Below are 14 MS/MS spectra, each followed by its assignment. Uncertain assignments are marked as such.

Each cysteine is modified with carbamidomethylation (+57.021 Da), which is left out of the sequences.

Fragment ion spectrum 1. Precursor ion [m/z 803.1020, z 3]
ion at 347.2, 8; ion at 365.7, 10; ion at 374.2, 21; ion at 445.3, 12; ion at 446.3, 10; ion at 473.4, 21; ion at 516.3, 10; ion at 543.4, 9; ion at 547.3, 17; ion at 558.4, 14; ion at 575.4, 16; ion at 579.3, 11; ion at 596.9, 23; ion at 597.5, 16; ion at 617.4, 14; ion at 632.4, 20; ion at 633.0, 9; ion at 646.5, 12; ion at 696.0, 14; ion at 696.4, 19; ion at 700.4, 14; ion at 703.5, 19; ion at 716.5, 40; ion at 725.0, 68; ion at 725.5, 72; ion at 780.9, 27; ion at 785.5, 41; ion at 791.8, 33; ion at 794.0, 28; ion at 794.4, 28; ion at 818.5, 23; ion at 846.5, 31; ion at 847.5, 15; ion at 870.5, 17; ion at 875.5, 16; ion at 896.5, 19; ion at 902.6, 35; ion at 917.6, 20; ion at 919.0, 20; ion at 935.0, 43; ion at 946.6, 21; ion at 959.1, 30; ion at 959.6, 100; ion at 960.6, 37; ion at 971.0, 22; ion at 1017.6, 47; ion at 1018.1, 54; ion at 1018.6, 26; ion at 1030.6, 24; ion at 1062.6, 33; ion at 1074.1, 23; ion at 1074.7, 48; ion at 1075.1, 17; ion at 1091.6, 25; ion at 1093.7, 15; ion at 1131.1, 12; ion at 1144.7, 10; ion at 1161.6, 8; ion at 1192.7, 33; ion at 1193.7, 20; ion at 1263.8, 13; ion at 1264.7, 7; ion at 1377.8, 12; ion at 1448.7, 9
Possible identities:
* (carb)-AIEEPLRQIVANAGGEGSVVLNK [about even]
Marked peaks:
mz,ion
374.2,y3
473.4,y4
716.5,y7
902.6,y9
959.6,y10
1030.6,y11
1144.7,y12
696.4,b6
1093.7,b9
547.3,b9^2
1192.7,b10
596.9,b10^2
1263.8,b11
632.4,b11^2
1377.8,b12
1448.7,b13
725.0,b13^2
846.5,b16^2
1017.6,b20^2
1074.1,b21^2
1131.1,b22^2
959.1,b19-H2O^2
960.6,y10 isotope
1193.7,b10 isotope
1264.7,b11 isotope

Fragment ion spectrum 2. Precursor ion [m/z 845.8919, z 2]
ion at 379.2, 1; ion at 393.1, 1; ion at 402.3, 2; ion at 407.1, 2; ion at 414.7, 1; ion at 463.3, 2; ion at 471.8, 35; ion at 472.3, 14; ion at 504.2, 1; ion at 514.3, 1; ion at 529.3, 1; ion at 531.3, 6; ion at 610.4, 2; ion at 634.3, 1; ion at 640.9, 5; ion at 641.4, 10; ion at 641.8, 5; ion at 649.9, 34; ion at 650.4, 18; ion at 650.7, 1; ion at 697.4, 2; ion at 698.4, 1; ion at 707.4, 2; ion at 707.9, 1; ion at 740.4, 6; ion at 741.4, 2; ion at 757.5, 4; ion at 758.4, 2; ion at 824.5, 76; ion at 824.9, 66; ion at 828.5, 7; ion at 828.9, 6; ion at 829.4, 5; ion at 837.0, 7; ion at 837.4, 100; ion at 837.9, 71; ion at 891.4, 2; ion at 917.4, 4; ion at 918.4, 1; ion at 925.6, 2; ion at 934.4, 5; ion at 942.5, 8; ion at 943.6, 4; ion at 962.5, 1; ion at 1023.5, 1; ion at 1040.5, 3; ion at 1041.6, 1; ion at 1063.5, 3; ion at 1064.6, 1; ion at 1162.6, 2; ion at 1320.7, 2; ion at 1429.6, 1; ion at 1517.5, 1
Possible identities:
* (carb)-AYDQIDNAPEERAR [highly likely]
Precursor mass error: -0.8 ppm | From protein: Elongation factor Tu (tuf, A0A1E7YQP0) | Protein's organism: Acidithiobacillus caldus
Marked peaks:
mz,ion
402.3,y3
531.3,y4
757.5,y6
828.5,y7
942.5,y8
471.8,y8^2
649.9,y11^2
934.4,b8
740.4,y6-NH3
1040.5,y9-NH3
640.9,y11-H2O^2
917.4,b8-NH3
837.0,p-H2O^2
741.4,y6-NH3 isotope
758.4,y6 isotope
918.4,b8-NH3 isotope
943.6,y8 isotope
1041.6,y9-NH3 isotope

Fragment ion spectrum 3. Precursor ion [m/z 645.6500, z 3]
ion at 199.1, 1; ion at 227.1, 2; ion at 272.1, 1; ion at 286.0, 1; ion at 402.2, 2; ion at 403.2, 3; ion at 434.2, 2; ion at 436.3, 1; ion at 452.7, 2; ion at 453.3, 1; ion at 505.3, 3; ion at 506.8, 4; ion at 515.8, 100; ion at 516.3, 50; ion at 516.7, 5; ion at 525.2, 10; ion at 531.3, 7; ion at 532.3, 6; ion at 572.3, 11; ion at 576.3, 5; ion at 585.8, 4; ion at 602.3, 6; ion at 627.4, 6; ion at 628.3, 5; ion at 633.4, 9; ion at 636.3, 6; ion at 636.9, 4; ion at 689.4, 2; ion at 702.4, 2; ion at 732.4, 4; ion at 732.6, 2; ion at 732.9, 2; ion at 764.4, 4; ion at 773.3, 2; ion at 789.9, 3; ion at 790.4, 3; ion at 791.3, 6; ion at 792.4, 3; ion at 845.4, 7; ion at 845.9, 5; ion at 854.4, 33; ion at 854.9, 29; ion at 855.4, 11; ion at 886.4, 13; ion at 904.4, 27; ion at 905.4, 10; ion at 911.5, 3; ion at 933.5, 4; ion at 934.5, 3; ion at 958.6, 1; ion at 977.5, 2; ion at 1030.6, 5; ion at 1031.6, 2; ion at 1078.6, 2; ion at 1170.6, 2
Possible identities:
* YETFSYLPPFSAEQVR with an M+1 precursor [almost certain]
From protein: Ribulose bisphosphate carboxylase small subunit (cbbS, A0A1E7YS31) | Protein's organism: Acidithiobacillus caldus
Marked peaks:
mz,ion
402.2,y3
531.3,y4
602.3,y5
689.4,y6
933.5,y8
1030.6,y9
515.8,y9^2
572.3,y10^2
628.3,b5
791.3,b6
904.4,b7
506.8,y9-H2O^2
773.3,b6-H2O
886.4,b7-H2O or y15^2
792.4,b6 isotope
905.4,b7 isotope
934.5,y8 isotope
1031.6,y9 isotope

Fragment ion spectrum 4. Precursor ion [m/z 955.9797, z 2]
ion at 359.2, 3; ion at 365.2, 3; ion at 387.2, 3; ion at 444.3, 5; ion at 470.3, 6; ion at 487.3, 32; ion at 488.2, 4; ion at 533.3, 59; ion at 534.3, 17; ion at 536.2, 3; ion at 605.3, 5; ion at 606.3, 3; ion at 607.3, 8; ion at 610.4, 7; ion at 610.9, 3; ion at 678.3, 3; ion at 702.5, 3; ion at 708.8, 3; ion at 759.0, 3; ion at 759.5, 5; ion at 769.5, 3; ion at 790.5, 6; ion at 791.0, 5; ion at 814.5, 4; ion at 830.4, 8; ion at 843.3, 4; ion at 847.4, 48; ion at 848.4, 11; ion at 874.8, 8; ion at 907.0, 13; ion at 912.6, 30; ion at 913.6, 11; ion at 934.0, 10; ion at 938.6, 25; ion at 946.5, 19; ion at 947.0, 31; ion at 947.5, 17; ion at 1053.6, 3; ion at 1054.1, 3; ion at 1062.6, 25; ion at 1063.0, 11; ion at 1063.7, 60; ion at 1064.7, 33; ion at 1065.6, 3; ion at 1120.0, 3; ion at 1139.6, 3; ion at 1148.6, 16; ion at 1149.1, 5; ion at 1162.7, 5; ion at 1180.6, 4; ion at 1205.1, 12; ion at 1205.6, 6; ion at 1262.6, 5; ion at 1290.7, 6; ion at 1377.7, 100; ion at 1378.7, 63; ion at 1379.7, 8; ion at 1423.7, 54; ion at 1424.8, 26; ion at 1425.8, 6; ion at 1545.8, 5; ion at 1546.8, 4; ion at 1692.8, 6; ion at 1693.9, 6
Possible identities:
* YTELLQ(deam)ETQRDPAFAK [less likely]
* YTELLQETQRDPAFAK with an M+1 precursor [less likely]
Marked peaks for the leading candidate:
mz,ion
365.2,y3
533.3,y5
1162.7,y10
759.5,y13^2
847.4,b14^2
947.0,p-H2O^2
534.3,y5 isotope

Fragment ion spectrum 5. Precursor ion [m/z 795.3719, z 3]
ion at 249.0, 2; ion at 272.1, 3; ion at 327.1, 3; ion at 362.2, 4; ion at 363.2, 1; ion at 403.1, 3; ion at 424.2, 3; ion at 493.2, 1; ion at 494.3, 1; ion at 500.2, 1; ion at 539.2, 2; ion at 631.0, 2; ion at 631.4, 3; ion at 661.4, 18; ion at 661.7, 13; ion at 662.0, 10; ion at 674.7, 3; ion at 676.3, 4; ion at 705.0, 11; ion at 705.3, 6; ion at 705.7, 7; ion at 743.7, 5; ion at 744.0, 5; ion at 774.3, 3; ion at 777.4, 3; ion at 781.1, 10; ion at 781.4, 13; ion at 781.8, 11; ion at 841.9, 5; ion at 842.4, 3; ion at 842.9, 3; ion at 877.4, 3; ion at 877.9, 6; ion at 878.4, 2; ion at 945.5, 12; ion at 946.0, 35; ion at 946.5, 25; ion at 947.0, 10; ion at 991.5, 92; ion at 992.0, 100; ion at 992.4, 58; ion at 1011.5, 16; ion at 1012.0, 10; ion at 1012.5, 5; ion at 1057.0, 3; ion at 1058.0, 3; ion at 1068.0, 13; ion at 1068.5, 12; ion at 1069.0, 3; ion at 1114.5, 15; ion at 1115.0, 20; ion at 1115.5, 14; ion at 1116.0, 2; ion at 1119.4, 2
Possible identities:
* (carb)-IDMPMAAAAHEVESVLHDGGYK [highly likely]
Precursor mass error: +0.1 ppm
Marked peaks:
mz,ion
424.2,y4
539.2,y5
676.3,y6
841.9,y16^2
877.4,y17^2
992.0,y19^2
661.4,y19^3
1057.0,y20^2
1115.0,y21^2
272.1,b2
403.1,b3
500.2,b4
631.4,b5
1119.4,b21^2
705.0,y20^3 or b13^2

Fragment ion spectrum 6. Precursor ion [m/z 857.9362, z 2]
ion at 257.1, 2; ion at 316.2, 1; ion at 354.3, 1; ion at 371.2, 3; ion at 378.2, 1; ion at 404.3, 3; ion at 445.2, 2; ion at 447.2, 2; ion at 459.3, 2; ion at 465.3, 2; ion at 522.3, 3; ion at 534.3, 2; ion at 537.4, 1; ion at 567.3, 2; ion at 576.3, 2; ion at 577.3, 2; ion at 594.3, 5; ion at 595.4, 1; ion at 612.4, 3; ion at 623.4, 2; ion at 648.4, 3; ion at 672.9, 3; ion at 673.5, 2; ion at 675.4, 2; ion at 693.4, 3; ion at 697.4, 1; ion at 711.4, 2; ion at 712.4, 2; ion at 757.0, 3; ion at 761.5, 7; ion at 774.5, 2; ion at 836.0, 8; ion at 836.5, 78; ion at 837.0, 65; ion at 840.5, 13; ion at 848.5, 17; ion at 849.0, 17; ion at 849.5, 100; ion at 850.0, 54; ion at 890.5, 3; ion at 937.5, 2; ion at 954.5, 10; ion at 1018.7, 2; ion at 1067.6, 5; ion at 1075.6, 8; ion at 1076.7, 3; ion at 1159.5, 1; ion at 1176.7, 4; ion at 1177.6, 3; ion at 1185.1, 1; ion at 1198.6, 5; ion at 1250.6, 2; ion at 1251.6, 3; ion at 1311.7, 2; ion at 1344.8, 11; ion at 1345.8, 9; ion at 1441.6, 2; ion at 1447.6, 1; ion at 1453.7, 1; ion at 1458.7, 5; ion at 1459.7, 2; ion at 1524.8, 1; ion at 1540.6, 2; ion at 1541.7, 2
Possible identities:
* (carb)-GRNPATGQEIMIAASR [highly likely]
Precursor mass error: -0.1 ppm | From protein: DNA-binding protein HU (BAE27_06535, A0A1E7YVE8) | Protein's organism: Acidithiobacillus caldus
Marked peaks:
mz,ion
404.3,y4
648.4,y6
761.5,y7
890.5,y8
1075.6,y10
1176.7,y11
1344.8,y13
672.9,y13^2
1458.7,y14
371.2,b3
697.4,b7
954.5,b9
1067.6,b10
534.3,b10^2
1198.6,b11
1311.7,b12
1453.7,b14
522.3,b5-NH3
623.4,b6-NH3
937.5,b9-NH3
612.4,a6
849.0,p-H2O^2
1076.7,y10 isotope
1177.6,y11 isotope
1345.8,y13 isotope
1459.7,y14 isotope

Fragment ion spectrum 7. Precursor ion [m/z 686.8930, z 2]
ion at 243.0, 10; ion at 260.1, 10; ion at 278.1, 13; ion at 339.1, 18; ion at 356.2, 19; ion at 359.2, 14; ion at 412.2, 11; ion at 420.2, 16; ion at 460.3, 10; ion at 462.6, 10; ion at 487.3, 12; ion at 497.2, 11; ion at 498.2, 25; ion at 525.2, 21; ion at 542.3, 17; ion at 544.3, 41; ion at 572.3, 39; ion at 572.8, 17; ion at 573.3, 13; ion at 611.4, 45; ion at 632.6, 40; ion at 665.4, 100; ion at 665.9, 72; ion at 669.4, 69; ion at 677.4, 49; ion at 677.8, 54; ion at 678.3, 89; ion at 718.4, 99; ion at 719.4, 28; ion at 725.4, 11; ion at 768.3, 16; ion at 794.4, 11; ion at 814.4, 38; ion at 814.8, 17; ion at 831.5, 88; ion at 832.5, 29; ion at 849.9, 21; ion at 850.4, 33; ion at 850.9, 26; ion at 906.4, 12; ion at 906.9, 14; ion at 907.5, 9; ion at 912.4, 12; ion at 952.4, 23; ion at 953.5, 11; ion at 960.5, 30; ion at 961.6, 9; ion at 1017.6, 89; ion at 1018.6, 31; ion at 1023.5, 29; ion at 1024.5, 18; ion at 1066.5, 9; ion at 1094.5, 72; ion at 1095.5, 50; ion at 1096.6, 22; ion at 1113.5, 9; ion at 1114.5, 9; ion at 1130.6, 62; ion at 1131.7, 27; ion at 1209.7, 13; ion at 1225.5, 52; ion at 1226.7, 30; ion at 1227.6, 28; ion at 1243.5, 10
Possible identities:
* (carb)-KALGELSSGQVLK [highly likely]
Precursor mass error: -0.5 ppm | From protein: Preprotein translocase subunit TatC (BAE27_00980, A0A1E7YRG2) | Protein's organism: Acidithiobacillus caldus
Marked peaks:
mz,ion
260.1,y2
359.2,y3
487.3,y4
544.3,y5
718.4,y7
831.5,y8
960.5,y9
1017.6,y10
1130.6,y11
243.0,b2
356.2,b3
542.3,b5
1113.5,b11
339.1,b3-NH3
525.2,b5-NH3
725.4,b7-NH3
1209.7,b12-NH3
677.8,p-H2O^2
719.4,y7 isotope
832.5,y8 isotope
961.6,y9 isotope
1018.6,y10 isotope
1131.7,y11 isotope

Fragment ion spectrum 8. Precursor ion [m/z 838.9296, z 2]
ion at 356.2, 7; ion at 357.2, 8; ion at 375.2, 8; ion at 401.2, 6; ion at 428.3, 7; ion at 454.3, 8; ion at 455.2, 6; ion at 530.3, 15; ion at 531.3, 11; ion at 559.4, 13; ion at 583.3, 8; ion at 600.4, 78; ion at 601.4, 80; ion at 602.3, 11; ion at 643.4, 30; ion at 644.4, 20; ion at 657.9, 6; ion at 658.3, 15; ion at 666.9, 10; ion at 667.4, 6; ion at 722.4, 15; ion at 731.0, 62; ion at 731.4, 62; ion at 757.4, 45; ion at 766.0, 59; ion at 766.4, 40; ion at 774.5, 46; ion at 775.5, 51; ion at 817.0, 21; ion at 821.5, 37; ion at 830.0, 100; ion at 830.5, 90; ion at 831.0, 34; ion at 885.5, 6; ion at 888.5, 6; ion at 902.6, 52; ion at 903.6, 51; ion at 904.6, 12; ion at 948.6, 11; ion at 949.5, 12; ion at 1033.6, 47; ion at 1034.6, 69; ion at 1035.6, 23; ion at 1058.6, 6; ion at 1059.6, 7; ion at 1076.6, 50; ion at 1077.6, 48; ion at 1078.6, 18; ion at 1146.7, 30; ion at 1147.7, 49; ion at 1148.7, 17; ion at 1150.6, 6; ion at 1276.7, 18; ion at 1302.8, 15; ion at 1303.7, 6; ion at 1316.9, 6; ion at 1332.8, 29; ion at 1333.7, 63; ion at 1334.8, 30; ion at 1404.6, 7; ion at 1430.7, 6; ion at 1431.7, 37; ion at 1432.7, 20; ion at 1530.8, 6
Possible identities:
* TNKGELMSSKPQ(deam)EVK [highly likely]
Precursor mass error: -0.3 ppm
Marked peaks:
mz,ion
375.2,y3
601.4,y5
903.6,y8
1034.6,y9
1147.7,y10
1276.7,y11
1333.7,y12
667.4,y12^2
731.4,y13^2
401.2,b4
530.3,b5
643.4,b6
774.5,b7
948.6,b9
1076.6,b10
1302.8,b12
1431.7,b13
1530.8,b14
766.0,b14^2
357.2,y3-H2O
583.3,y5-H2O
885.5,y8-H2O
722.4,y13-H2O^2
1058.6,b10-H2O
1059.6,b10-NH3
830.0,p-H2O^2
602.3,y5 isotope
904.6,y8 isotope
1035.6,y9 isotope
1148.7,y10 isotope
1303.7,b12 isotope
1334.8,y12 isotope
1432.7,b13 isotope

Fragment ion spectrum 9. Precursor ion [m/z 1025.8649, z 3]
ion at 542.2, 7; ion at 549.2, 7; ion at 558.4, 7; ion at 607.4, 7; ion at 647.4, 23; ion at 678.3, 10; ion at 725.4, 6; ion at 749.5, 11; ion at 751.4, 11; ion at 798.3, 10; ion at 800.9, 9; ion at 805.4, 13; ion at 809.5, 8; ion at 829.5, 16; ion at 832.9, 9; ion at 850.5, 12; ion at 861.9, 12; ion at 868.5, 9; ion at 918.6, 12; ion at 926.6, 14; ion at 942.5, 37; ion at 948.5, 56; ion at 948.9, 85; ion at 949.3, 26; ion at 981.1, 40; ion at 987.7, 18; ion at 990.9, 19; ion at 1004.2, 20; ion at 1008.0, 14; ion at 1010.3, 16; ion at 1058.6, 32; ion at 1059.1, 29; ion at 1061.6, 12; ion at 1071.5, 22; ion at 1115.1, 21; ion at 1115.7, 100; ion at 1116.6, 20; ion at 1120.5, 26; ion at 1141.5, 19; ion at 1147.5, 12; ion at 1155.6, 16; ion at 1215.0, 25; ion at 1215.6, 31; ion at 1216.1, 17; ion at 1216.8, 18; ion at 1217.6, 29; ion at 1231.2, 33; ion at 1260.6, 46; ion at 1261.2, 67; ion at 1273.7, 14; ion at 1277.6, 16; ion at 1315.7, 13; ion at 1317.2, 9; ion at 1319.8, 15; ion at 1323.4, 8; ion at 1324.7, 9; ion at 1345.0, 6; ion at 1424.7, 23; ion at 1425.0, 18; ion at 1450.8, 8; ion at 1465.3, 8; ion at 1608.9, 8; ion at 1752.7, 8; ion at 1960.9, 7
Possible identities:
* N(deam)VPLISGFIEPDVFAMAGTPAEIYNPALK [more likely than not]
Marked peaks:
mz,ion
542.2,y5
1115.7,y10
558.4,y10^2
1273.7,y12
829.5,b8
942.5,b9
1071.5,b10
800.9,b15^2
1960.9,b19
981.1,b19^2
1324.7,b25^2
1465.3,b28^2
1058.6,y20-H2O^2
1115.1,y21-H2O^2
1260.6,y24-H2O^2
1317.2,y25-H2O^2
607.4,b6-H2O
1120.5,b22-H2O^2
1315.7,b25-H2O^2
1116.6,y10 isotope

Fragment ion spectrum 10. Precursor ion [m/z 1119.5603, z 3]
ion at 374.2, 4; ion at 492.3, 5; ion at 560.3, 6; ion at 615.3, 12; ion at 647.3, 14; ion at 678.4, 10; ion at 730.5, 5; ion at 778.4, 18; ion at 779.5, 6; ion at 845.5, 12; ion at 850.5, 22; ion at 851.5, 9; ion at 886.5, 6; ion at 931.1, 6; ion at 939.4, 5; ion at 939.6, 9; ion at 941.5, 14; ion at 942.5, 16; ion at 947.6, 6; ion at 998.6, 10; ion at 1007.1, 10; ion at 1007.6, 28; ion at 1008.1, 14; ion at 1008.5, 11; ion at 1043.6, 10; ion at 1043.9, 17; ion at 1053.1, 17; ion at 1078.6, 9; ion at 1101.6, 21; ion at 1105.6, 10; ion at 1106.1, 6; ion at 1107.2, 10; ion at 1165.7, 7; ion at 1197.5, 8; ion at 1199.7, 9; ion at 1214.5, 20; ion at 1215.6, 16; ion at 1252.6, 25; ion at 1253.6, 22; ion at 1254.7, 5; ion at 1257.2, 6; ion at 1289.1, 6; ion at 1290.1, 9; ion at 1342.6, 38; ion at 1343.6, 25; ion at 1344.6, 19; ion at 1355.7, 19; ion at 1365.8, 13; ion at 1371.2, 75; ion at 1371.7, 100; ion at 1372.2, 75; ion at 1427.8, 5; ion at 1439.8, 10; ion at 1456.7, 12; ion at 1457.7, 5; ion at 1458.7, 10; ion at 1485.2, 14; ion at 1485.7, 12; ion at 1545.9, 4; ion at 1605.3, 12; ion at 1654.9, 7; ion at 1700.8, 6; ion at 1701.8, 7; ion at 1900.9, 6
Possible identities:
* ITTQGTGSGTGIAQAISGVAQIGASDAYMSDAQVK with an M+2 precursor [highly likely]
From protein: Phosphate-binding protein PstS (BAE27_10160, A0A1E7YL86) | Protein's organism: Acidithiobacillus caldus
Marked peaks:
mz,ion
374.2,y3
560.3,y5
647.3,y6
778.4,y7
941.5,y8
1214.5,y11
1342.6,y13
1654.9,y16
1427.8,y30^2
1700.8,b19
1007.1,b22^2
1289.1,b28^2
1439.8,b16-H2O
1105.6,y22^2 or b25-H2O^2
1197.5,y11-NH3 or y24^2
779.5,y7 isotope
1215.6,y11 isotope
1343.6,y13 isotope
1701.8,b19 isotope

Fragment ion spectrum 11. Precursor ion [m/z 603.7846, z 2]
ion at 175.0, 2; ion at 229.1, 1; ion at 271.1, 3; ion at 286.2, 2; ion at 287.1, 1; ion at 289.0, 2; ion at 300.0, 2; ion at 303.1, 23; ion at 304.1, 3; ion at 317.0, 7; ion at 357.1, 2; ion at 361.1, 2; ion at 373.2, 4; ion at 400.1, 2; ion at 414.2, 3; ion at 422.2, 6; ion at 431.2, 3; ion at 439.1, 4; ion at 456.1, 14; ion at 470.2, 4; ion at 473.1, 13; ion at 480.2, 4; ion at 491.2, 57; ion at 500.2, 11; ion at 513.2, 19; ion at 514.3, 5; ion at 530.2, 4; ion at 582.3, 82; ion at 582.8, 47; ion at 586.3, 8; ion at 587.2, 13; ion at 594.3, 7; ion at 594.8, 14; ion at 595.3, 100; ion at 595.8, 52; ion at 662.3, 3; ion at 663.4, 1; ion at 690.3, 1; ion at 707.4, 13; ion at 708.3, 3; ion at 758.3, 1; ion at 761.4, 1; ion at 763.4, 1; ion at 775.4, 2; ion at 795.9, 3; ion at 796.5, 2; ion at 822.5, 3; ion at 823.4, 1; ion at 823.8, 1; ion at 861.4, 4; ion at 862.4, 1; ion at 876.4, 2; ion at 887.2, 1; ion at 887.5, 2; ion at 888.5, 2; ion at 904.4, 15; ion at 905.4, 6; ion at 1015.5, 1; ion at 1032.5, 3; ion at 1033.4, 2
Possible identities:
* (carb)-NARDQFEQR [more likely than not]
Marked peaks:
mz,ion
303.1,y2
707.4,y5
822.5,y6
500.2,b4
904.4,b7
286.2,y2-NH3
414.2,y3-H2O
594.8,p-H2O^2
595.8,p-NH3^2
708.3,y5 isotope
823.4,y6 isotope
905.4,b7 isotope

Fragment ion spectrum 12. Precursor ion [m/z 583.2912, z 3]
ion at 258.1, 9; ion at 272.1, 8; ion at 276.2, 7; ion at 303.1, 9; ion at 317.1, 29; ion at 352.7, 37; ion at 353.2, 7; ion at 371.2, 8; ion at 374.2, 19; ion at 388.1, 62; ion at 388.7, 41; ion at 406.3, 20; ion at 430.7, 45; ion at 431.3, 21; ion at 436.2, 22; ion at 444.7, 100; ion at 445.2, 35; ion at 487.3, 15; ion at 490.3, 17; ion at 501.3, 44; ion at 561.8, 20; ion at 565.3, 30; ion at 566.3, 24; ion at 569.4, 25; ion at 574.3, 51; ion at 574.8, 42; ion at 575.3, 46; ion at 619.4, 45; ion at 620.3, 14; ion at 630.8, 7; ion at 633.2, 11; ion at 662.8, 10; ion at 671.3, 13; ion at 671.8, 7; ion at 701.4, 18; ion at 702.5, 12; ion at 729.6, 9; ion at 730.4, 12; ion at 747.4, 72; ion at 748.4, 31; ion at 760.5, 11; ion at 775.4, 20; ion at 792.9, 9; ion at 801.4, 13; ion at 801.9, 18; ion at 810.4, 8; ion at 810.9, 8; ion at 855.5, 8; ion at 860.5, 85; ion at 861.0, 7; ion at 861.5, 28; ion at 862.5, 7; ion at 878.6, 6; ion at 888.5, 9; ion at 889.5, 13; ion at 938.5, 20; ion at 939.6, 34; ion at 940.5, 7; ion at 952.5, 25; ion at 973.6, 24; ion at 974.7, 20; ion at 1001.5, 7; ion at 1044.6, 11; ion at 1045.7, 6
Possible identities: unidentified

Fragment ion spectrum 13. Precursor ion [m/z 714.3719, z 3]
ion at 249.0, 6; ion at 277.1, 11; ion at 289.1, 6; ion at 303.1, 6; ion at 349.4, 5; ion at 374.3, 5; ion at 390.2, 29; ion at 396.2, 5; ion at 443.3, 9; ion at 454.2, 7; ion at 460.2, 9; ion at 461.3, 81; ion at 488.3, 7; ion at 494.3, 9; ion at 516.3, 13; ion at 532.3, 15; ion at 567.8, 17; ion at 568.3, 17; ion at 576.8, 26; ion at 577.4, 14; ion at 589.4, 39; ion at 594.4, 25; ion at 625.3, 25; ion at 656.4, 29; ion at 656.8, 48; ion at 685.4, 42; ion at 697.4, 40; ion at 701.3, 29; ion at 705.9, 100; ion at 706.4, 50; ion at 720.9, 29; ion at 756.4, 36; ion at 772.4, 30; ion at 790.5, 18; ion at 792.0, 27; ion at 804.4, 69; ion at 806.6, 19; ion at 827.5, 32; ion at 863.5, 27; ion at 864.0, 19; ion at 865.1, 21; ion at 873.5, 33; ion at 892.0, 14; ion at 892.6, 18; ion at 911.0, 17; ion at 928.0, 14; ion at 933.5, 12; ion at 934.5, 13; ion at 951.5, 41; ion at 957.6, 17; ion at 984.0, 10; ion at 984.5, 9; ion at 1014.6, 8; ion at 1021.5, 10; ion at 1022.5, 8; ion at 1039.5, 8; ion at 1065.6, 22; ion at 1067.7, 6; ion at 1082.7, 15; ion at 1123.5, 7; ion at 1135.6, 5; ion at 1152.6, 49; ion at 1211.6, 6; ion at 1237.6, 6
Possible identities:
* (carb)-AIMEAAAATDAPVILQASAGAR [more likely than not]
Marked peaks:
mz,ion
303.1,y3
374.3,y4
461.3,y5
532.3,y6
1082.7,y11
577.4,y12^2
720.9,y15^2
756.4,y16^2
792.0,y17^2
827.5,y18^2
892.0,y19^2
957.6,y20^2
488.3,b4
701.3,b7
772.4,b8
873.5,b9
984.0,b21^2
443.3,y5-H2O
1135.6,y12-H2O
1237.6,b13-H2O
911.0,b19-H2O^2

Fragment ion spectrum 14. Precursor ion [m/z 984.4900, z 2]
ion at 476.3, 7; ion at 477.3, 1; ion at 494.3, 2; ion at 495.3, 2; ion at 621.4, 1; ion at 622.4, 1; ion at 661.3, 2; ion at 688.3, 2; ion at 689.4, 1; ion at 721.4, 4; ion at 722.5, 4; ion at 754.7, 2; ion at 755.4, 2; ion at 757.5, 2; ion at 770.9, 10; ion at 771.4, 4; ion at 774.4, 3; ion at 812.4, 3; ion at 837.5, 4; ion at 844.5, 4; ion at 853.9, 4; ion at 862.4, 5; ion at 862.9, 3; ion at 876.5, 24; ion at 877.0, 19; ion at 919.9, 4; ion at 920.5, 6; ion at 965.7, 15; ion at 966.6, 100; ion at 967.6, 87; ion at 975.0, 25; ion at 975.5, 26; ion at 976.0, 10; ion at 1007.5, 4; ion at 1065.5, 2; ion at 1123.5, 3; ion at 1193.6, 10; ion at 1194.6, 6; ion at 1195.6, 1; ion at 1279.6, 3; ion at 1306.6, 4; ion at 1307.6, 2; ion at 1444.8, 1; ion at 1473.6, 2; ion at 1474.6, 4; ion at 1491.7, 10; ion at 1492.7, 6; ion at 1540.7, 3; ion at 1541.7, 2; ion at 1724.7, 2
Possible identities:
* NTPNPHLWYRPDTMPK with an M+1 precursor [highly likely]
Marked peaks:
mz,ion
476.3,y4
688.3,y6
844.5,y7
1007.5,y8
1193.6,y9
1306.6,y10
722.5,y11^2
1540.7,y12
770.9,y12^2
876.5,y14^2
661.3,b6
774.4,b7
1123.5,b9
1279.6,b10
1491.7,b12
862.4,b14^2
1474.6,b12-NH3
975.0,p-H2O^2
477.3,y4 isotope
689.4,y6 isotope
1194.6,y9 isotope
1307.6,y10 isotope
1492.7,b12 isotope
1541.7,y12 isotope

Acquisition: Organism of origin: Acidithiobacillus caldus. Digestion of the proteins employed trypsin. Spectra were acquired on LTQ Orbitrap Elite. Expect fragment mass errors of up to 0.5 m/z.